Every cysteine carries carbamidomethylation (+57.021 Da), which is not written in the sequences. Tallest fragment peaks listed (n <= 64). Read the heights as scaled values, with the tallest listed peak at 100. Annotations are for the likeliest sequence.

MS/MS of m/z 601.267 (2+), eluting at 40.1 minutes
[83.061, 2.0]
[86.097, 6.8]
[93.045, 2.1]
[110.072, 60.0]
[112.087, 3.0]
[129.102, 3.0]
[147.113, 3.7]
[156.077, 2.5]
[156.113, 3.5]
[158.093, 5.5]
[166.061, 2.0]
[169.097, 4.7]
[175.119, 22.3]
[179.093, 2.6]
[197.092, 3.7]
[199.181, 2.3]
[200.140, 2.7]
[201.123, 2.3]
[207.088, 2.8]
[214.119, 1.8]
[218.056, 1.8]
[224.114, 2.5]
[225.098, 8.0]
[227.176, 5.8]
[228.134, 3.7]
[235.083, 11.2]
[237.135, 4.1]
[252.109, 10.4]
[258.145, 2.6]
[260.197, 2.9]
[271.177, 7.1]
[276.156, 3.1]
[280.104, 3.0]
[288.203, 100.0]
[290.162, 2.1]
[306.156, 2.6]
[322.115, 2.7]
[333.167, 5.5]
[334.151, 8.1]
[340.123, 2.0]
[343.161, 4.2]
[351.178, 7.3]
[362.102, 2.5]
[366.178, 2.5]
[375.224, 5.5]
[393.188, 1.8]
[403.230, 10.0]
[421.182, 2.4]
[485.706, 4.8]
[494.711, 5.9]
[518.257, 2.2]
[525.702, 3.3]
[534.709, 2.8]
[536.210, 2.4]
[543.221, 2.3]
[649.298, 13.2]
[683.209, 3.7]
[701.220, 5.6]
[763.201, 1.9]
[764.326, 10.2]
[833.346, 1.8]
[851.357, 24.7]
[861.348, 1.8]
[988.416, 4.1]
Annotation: y2 (288.20); H immonium (110.07); y7 (851.36); y1 (175.12); y5 (649.30); int. NH (252.11); y6 (764.33); y3 (403.23); b3-NH3 (334.15); int. HS (225.10); b3 (351.18); y2-NH3 (271.18); L/I immonium (86.10); y8²⁺ (494.71); y1-NH3 (158.09); b3-H2O (333.17); y8-H2O²⁺ (485.71); y8 (988.42); b2-NH3 (197.09); R-NH3 immonium (112.09); int. HS-H2O (207.09); int. HSD-H2O (322.12); int. NH-CO (224.11); int. DMD (362.10); b4-NH3 (421.18); b5-NH3 (536.21); y9-NH3²⁺ (543.22); y4 (518.26); int. HSD (340.12); b2 (214.12); y7-H2O (833.35)
Call: VNHSDMDDLR, probability 99%
Modified residues: none; Chemical formula: C47H76N16O19S; Intensity explained: 76%; Cleavages seen: 8 of 9; Protein: Putative pyridoxal phosphate-dependent acyltransferase (SAV0550, P60121); Protein's organism: Staphylococcus aureus; Observed mass: 1200.519 Da; Stretches of unproven order: V1-N2

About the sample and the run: The sample analysed here came from Staphylococcus aureus. enzyme=trypsin. Measurements were performed with Q Exactive HF as the instrument.